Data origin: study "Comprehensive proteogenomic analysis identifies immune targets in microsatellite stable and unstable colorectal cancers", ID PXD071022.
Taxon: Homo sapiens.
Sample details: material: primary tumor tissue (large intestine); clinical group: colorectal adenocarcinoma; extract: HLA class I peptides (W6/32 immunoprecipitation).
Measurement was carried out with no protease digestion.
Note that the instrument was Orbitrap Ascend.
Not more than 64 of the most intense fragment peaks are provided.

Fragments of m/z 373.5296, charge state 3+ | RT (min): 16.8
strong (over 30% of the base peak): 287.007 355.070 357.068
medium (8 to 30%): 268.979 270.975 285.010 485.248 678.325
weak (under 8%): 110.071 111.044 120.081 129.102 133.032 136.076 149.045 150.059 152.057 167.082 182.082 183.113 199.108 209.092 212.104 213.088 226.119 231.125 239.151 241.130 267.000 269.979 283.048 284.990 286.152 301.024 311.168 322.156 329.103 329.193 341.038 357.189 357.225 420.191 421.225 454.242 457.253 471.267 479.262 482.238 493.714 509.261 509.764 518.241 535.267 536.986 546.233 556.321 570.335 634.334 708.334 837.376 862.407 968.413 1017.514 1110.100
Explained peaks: 322.156 [y2], 421.225 [y3], 535.267 [y4], 634.334 [y5], 286.152 [b2], 357.189 [b3], 485.248 [b4], 357.225 [y3-CH4SO], 471.267 [y4-CH4SO], 518.241 [y4-NH3], 570.335 [y5-CH4SO], 329.193 [a3], 457.253 [a4]
ID: REAQVNVRM[+15.9949], 90%
Modified residues: oxidation on M9 | Error: +0.7 ppm | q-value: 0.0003 | Observed mass: 1117.567 Da